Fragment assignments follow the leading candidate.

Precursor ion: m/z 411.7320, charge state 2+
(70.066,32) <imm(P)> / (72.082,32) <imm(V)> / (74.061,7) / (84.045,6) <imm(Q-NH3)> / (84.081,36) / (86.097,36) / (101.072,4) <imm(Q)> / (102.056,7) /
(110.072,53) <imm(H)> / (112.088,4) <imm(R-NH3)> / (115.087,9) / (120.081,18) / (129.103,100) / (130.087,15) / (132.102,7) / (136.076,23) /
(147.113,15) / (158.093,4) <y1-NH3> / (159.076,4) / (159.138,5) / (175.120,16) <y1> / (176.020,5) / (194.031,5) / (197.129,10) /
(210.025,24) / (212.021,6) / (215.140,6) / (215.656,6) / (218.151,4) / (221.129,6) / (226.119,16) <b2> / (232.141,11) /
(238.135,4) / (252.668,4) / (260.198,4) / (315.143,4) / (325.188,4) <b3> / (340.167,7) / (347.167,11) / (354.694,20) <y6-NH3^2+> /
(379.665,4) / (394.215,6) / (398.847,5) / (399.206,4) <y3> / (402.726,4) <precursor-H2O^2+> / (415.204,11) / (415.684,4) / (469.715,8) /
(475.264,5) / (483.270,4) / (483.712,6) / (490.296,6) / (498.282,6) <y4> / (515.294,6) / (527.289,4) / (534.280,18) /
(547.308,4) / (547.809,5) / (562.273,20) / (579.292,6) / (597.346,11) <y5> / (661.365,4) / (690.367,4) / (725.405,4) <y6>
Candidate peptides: {"PQVVHSR": 0.75}
Precursor neutral mass: 821.449 Da

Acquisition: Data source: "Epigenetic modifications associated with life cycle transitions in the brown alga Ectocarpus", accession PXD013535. Material from Ectocarpus siliculosus was analysed. Sample details: strain: Ec32; material: histones from isolated nuclei; extract: acid-extracted histones, SDS-PAGE gel band, protease digest. Proteolysis was carried out with trypsin. Which instrument and fragmentation? Q Exactive HF-X and HCD.